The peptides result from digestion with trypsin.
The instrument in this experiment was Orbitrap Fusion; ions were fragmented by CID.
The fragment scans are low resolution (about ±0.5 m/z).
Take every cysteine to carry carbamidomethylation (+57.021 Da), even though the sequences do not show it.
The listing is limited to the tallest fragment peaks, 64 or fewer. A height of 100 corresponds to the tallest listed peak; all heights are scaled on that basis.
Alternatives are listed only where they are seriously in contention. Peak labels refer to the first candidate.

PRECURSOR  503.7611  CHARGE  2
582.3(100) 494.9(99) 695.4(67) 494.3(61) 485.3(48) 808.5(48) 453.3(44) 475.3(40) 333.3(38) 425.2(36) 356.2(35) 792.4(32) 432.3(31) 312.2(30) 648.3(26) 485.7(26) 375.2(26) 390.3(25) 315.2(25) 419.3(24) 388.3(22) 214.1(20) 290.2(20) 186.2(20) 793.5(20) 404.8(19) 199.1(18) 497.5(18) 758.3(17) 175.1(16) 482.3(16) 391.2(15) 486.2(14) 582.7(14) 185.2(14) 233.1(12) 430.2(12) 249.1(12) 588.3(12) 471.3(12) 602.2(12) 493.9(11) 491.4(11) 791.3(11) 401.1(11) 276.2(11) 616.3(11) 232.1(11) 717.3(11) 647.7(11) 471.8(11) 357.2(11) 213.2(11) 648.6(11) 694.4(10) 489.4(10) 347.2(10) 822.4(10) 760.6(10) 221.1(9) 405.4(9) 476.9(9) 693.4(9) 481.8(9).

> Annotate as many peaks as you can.
582.3 y4
494.9 precursor-H2O(2+)
695.4 y5
808.5 y6
453.3 y7(2+)
425.2 b4
312.2 b3
419.3 y3
290.2 y2
404.8 y6(2+)
199.1 b2
175.1 y1
588.3 b5

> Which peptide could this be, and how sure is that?
TPILYEDR, probability 0.99

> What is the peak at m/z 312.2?
The identity of the m/z 312.2 peak is b3: the first 3 residues (TPI), charge 1+.

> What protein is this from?
Transmembrane protein family 132 fourth domain-containing protein (AB1Y20_021478, A0AB34JM64), residues 638 to 645.

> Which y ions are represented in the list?
y1, y2, y3, y4, y5, y6 and y7.

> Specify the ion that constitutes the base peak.
The signal at m/z 582.3 corresponds to y4, namely the last 4 residues (YEDR), charge 1+.